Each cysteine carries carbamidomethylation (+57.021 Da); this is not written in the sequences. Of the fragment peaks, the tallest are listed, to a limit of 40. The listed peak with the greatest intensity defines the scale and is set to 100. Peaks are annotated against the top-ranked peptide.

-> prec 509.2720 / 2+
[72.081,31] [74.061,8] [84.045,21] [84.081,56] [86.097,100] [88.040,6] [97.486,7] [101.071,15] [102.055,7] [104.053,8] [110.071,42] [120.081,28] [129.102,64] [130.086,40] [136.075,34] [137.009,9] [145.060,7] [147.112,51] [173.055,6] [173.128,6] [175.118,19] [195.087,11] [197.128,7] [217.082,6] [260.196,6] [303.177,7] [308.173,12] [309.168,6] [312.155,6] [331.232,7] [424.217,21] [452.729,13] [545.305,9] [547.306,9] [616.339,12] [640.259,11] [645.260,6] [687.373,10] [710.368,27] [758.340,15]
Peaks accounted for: y1 = 147.112 | y2 = 260.196 | y3 = 331.232 | y5 = 547.306 | y6 = 710.368 | y7(2+) = 424.217 | y8(2+) = 452.729 | b3 = 308.173 | b7 = 758.340 | y1-18 = 129.102 | y1-17 = 130.086 | internal GH = 195.087 | internal TD = 217.082 | immonium T = 74.061 | immonium K-17 = 84.081 | immonium L/I = 86.097 | immonium D = 88.040 | immonium H = 110.071 | immonium Y = 136.075
Proposed peptide: LGHYTDAIK (confident)
Modifications: none
Calculated monoisotopic mass: 1016.5291 Da
Precursor error: +0.3 ppm
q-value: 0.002
Order taken from the database: T5-D6

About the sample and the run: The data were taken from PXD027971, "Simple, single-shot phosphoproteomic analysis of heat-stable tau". The study's record names Macaca mulatta and Rattus norvegicus. Sample conditions: material: dorsolateral prefrontal cortex; time: 25.3 years of age; age group: aged; extract: heat-stable fraction, total lysate (unenriched). Digestion enzyme: trypsin. Analysis was carried out on Q Exactive.